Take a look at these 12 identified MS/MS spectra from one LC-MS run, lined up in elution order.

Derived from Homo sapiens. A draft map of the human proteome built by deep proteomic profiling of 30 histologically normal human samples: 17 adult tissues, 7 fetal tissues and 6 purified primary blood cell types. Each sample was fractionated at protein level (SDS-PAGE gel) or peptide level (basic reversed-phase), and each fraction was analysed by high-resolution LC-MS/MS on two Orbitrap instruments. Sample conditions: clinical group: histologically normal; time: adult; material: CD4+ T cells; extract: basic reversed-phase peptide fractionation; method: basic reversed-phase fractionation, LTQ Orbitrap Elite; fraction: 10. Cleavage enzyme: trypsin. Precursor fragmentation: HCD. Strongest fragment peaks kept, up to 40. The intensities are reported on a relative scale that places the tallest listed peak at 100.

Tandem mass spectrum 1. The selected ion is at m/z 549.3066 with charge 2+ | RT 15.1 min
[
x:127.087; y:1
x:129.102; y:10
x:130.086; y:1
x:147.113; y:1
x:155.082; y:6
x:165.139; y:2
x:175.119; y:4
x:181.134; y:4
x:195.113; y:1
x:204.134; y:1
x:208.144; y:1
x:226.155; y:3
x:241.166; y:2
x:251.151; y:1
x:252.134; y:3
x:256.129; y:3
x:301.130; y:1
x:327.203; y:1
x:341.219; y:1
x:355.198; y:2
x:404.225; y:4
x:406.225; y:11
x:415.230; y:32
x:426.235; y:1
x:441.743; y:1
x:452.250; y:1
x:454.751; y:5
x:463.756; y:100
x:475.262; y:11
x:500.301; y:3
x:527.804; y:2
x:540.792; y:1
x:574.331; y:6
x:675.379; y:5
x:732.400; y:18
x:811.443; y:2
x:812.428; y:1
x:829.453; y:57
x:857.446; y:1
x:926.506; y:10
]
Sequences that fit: {"(carb)-KPPGTVAGTAR": 0.99}
Identified fragments: 127.087 int(PG-CO), 155.082 int(PG), 175.119 y1, 195.113 int(PP), 241.166 a2, 251.151 b2-H2O, 252.134 b2-NH3, 256.129 int(PGT), 355.198 int(PGTV), 404.225 y4, 406.225 y9-H2O^2, 415.230 y9^2, 426.235 int(PGTVA), 452.250 int(PPGTV), 454.751 y10-H2O^2, 463.756 y10^2, 475.262 y5, 540.792 prec-NH3^2, 574.331 y6, 675.379 y7, 732.400 y8, 811.443 y9-H2O, 812.428 y9-NH3, 829.453 y9, 926.506 y10

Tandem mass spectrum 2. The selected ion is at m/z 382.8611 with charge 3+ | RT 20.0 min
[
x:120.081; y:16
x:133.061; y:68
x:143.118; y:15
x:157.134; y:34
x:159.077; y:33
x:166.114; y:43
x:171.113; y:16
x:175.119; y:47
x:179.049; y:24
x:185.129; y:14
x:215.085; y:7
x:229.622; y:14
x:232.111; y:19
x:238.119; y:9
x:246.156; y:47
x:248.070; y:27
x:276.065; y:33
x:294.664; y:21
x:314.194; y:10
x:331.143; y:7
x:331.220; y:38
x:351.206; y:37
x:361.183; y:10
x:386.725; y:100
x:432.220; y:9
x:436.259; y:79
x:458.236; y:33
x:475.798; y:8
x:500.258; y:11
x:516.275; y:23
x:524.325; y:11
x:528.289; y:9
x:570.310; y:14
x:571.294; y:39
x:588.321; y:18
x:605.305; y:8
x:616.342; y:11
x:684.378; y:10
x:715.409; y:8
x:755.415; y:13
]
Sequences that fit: {"N(deam)C(cam)VAIAADRR": 0.99}
Identified fragments: 143.118 int(VA-CO), 157.134 int(AI-CO), 166.114 y2^2, 171.113 int(VA), 175.119 y1, 185.129 int(AI), 248.070 a2, 276.065 b2, 294.664 y5^2, 314.194 y2-NH3, 331.143 int(C(cam)VA), 331.220 y2, 351.206 y6^2, 386.725 y7^2, 436.259 y8^2, 500.258 y4-NH3, 516.275 y9^2, 570.310 y5-H2O, 571.294 y5-NH3, 588.321 y5, 684.378 y6-NH3, 755.415 y7-NH3

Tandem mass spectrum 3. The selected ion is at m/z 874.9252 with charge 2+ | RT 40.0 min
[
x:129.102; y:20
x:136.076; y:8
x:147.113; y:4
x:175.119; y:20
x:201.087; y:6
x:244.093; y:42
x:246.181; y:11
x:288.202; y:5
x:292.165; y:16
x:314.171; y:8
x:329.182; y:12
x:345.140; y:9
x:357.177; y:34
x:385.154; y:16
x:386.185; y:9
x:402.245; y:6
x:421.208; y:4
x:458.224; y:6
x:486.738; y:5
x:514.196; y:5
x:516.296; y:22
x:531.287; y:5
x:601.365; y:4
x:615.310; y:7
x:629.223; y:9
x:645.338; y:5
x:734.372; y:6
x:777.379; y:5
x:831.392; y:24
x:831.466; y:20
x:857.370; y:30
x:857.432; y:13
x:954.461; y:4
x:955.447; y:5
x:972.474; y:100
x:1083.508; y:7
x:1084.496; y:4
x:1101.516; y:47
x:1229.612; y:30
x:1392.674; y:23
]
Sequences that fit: {"(carb)-AELYKEPTNEELNR": 0.98}
Identified fragments: 136.076 imm(Y), 175.119 y1, 244.093 b2, 292.165 int(YK), 329.182 a3, 345.140 int(TNE), 357.177 b3, 402.245 y3, 421.208 int(YKE), 486.738 y8^2, 531.287 y4, 615.310 y10^2, 777.379 b6, 954.461 y8-H2O, 955.447 y8-NH3, 972.474 y8, 1083.508 y9-H2O, 1084.496 y9-NH3, 1101.516 y9, 1229.612 y10, 1392.674 y11

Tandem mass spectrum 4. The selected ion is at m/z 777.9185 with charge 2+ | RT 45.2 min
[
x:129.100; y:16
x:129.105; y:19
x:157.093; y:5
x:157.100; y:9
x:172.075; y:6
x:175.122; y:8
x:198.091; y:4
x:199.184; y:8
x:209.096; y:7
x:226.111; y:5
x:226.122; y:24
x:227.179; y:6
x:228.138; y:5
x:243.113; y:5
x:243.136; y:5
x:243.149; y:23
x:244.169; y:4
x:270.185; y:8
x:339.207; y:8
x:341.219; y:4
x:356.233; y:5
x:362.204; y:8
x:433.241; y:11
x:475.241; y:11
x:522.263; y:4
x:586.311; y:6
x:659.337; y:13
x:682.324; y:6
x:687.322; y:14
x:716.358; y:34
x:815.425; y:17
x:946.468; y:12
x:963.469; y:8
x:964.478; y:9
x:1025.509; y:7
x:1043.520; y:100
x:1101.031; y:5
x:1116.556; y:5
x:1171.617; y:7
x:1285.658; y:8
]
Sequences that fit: {"(carb)-LINKPMVGPEAGGTK": 0.99}
Identified fragments: 129.105 a1, 356.233 a3, 362.204 y4, 433.241 y5, 522.263 y11^2, 586.311 y12^2, 659.337 y7, 716.358 y8, 815.425 y9, 946.468 y10, 1025.509 y11-H2O, 1043.520 y11, 1171.617 y12, 1285.658 y13

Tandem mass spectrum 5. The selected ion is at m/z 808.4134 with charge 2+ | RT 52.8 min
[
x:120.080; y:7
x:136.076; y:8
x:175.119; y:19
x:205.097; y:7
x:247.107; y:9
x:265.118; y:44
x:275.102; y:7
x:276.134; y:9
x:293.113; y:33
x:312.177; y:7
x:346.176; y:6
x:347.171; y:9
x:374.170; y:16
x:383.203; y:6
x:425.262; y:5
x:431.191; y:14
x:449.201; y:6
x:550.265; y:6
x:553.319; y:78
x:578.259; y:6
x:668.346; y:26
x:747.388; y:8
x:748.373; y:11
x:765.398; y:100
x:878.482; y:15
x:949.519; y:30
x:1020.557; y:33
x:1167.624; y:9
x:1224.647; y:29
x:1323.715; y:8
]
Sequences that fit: {"EYVGFAALPN(deam)QLHR": 0.85, "EYVGFAALPNQ(deam)LHR": 0.15}
Identified fragments (best match): 120.080 imm(F), 136.076 imm(Y), 175.119 y1, 205.097 int(GF), 265.118 a2, 275.102 b2-H2O, 276.134 int(GFA), 293.113 b2, 312.177 y2, 347.171 int(GFAA), 374.170 b3-H2O, 425.262 y3, 431.191 b4-H2O, 449.201 b4, 553.319 y4, 578.259 b5-H2O, 668.346 y5, 748.373 y6-NH3, 765.398 y6, 878.482 y7, 949.519 y8, 1020.557 y9, 1167.624 y10, 1224.647 y11, 1323.715 y12

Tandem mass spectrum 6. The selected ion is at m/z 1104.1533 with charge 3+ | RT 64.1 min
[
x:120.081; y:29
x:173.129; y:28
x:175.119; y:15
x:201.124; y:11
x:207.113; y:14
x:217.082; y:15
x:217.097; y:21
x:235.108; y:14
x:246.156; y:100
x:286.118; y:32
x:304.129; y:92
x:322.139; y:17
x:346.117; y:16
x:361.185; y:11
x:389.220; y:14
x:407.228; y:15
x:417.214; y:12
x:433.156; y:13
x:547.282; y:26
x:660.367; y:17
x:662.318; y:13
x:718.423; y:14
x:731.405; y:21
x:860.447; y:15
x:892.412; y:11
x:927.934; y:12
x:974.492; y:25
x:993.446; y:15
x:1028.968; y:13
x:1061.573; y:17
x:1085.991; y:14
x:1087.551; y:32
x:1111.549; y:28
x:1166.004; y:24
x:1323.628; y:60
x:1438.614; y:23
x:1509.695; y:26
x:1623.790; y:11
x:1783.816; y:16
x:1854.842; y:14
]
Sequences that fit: {"FSSITDTDIC(cam)N(deam)AMAC(cam)LGEPDHNEALSVDAR": 0.90, "FSSITDTDIC(cam)NAMAC(cam)LGEPDHNEALSVDAR as its M+1 isotope": 0.10}
Identified fragments (best match): 120.081 imm(F), 173.129 int(SI-CO), 175.119 y1, 201.124 int(SI), 207.113 a2, 217.082 int(TD), 217.097 b2-H2O, 235.108 b2, 246.156 y2, 304.129 b3-H2O, 322.139 b3, 361.185 y3, 417.214 b4-H2O, 433.156 int(TDTD), 547.282 y5, 660.367 y6, 662.318 y12^2, 731.405 y7, 860.447 y8, 974.492 y9, 1111.549 y10, 1166.004 y21^2, 1323.628 y12, 1438.614 y26^2, 1509.695 y14

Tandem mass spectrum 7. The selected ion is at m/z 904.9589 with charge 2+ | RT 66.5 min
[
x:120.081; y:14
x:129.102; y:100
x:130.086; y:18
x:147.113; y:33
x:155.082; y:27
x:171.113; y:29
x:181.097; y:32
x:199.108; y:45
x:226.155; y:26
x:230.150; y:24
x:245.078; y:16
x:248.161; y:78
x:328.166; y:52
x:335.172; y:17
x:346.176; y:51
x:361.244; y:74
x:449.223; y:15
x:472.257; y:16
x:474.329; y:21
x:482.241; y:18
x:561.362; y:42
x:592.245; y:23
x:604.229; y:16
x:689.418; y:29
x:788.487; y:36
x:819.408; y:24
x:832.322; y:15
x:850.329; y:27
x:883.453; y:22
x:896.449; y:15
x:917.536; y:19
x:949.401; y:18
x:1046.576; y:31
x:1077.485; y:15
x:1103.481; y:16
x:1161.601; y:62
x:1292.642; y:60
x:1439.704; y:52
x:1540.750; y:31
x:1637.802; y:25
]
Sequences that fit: {"(carb)-KPTFMDEEVQSILTK": 0.99}
Identified fragments: 120.081 imm(F), 129.102 y1-H2O, 130.086 y1-NH3, 147.113 y1, 171.113 int(PT-CO), 181.097 int(PT-H2O), 199.108 int(PT), 230.150 y2-H2O, 245.078 int(DE), 248.161 y2, 328.166 int(PTF-H2O), 346.176 int(PTF), 361.244 y3, 474.329 y4, 561.362 y5, 592.245 int(PTFMD), 689.418 y6, 788.487 y7, 819.408 y14^2, 896.449 prec-NH3^2, 917.536 y8, 1046.576 y9, 1103.481 b9-NH3, 1161.601 y10, 1292.642 y11, 1439.704 y12, 1540.750 y13, 1637.802 y14

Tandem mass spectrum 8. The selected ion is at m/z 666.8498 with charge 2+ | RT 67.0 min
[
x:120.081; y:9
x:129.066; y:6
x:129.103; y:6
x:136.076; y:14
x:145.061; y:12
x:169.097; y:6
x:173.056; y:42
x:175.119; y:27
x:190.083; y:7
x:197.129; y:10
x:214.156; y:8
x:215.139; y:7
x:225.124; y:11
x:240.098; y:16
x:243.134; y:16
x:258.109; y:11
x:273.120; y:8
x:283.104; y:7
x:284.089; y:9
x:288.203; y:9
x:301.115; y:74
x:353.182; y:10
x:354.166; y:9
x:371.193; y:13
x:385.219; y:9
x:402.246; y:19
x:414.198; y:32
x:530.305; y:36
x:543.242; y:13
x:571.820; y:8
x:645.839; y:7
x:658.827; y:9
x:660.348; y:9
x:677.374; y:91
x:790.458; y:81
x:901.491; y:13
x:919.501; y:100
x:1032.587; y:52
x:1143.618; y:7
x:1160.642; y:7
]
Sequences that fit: {"(carb)-EQLELFQNIR": 0.99}
Identified fragments: 120.081 imm(F), 145.061 a1, 173.056 b1, 175.119 y1, 215.139 int(LE-CO), 225.124 int(LE-H2O), 243.134 int(LE), 273.120 a2, 283.104 b2-H2O, 284.089 b2-NH3, 288.203 y2, 301.115 b2, 353.182 int(QLE-H2O), 371.193 int(QLE), 385.219 y3-NH3, 402.246 y3, 414.198 b3, 530.305 y4, 543.242 b4, 571.820 y9-H2O^2, 660.348 y5-NH3, 677.374 y5, 790.458 y6, 901.491 y7-H2O, 919.501 y7, 1032.587 y8, 1143.618 y9-NH3, 1160.642 y9

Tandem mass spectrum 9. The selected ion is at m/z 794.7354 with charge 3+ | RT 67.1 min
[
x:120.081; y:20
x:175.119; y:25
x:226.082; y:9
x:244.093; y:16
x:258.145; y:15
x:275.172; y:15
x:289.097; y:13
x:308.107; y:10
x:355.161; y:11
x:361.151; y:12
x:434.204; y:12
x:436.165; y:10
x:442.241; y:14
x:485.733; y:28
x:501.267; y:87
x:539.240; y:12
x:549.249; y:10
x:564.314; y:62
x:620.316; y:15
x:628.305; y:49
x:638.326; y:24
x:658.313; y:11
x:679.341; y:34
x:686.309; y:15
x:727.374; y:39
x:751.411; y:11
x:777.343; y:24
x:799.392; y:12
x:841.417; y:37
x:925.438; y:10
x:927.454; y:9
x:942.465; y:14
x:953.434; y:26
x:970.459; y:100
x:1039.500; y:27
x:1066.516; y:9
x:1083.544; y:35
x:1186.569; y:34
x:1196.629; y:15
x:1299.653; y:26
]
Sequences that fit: {"(carb)-RIEGEVNEILFC(cam)QLHPEQK": 0.99}
Identified fragments: 120.081 imm(F), 226.082 int(NE-H2O), 244.093 int(NE), 258.145 y2-NH3, 275.172 y2, 289.097 int(C(cam)Q), 308.107 int(FC(cam)), 355.161 int(PEQ), 436.165 int(FC(cam)Q), 442.241 b3, 485.733 b8^2, 501.267 y4, 539.240 int(C(cam)QLH), 549.249 int(LFC(cam)Q), 620.316 y5-H2O, 628.305 b5, 638.326 y5, 727.374 b6, 751.411 y6, 841.417 b7, 942.465 y15^2, 953.434 b8-NH3, 970.459 b8, 1039.500 y8, 1066.516 b9-NH3, 1083.544 b9, 1186.569 y9, 1196.629 b10, 1299.653 y10

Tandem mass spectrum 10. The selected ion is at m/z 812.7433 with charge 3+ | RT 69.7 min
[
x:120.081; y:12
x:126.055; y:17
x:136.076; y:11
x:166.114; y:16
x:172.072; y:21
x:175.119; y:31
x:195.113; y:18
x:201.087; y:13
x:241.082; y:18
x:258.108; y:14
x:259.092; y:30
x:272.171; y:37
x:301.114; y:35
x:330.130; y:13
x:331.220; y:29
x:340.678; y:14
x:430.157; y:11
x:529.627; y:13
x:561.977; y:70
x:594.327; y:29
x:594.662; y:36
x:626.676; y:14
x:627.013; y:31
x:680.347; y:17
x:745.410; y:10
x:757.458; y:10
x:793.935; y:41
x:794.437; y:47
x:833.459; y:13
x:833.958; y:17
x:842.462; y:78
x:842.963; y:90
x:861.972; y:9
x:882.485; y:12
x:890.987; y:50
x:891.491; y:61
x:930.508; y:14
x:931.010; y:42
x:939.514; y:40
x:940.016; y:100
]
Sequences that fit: {"(carb)-GAEEEPPPPLQAVLVADSFDRR": 0.99}
Identified fragments: 120.081 imm(F), 166.114 y2^2, 172.072 b2, 175.119 y1, 195.113 int(PP), 201.087 int(AE), 241.082 int(EE-H2O), 259.092 int(EE), 301.114 b3, 330.130 int(AEE), 331.220 y2, 340.678 y5^2, 430.157 b4, 680.347 y5, 745.410 y13^2, 793.935 y14^2, 794.437 y14^2 13C, 833.459 y15-H2O^2, 833.958 y15-H2O^2 13C, 842.462 y15^2, 842.963 y15^2 13C, 890.987 y16^2, 891.491 y16^2 13C, 930.508 y17-H2O^2, 931.010 y17-NH3^2, 939.514 y17^2

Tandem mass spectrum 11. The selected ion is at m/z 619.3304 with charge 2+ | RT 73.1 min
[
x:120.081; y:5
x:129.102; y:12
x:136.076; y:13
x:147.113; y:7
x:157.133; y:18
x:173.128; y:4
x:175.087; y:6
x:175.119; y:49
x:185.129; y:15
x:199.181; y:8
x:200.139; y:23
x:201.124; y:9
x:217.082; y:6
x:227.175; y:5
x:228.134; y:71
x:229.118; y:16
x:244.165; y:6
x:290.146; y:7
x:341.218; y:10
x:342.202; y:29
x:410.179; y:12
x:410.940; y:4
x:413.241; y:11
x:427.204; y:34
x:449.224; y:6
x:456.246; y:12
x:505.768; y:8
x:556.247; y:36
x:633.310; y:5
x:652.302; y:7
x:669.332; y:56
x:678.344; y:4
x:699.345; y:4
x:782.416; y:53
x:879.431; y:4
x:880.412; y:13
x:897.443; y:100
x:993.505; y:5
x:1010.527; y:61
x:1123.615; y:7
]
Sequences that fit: {"(carb)-AILDILEHDR": 0.99}
Identified fragments: 175.119 y1, 199.181 int(IL-CO), 200.139 a2, 201.124 int(LD-CO), 227.175 int(IL), 228.134 b2, 229.118 int(LD), 290.146 y2, 341.218 b3, 342.202 int(ILD), 410.179 y3-NH3, 427.204 y3, 449.224 y7^2, 456.246 b4, 505.768 y8^2, 556.247 y4, 652.302 y5-NH3, 669.332 y5, 782.416 y6, 879.431 y7-H2O, 880.412 y7-NH3, 897.443 y7, 993.505 y8-NH3, 1010.527 y8, 1123.615 y9

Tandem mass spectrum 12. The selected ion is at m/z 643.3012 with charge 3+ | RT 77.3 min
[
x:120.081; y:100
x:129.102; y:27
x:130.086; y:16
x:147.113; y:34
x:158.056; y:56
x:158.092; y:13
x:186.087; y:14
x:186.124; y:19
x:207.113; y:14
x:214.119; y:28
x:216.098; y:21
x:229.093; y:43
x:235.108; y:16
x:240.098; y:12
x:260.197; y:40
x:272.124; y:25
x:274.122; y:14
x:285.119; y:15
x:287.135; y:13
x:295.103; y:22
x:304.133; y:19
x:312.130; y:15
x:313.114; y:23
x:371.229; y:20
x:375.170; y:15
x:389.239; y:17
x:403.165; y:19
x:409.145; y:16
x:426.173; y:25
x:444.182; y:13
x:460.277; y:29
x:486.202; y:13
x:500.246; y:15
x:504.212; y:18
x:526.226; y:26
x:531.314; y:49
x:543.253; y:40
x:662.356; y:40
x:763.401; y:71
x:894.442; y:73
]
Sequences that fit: {"(carb)-NATNVEQSFMTMAAEIK": 0.99}
Identified fragments: 120.081 imm(F), 129.102 y1-H2O, 130.086 y1-NH3, 147.113 y1, 158.056 b1, 186.124 int(NV-CO), 207.113 int(SF-CO), 214.119 int(NV), 216.098 int(TN), 229.093 b2, 235.108 int(SF), 260.197 y2, 272.124 int(AAE), 274.122 int(MAA), 287.135 int(ATN), 304.133 int(TMA), 312.130 b3-H2O, 313.114 b3-NH3, 371.229 y3-H2O, 375.170 int(TMAA), 389.239 y3, 403.165 int(MAAE), 426.173 b4-H2O, 444.182 b4, 460.277 y4, 526.226 b5-NH3, 531.314 y5, 543.253 b5, 662.356 y6, 763.401 y7, 894.442 y8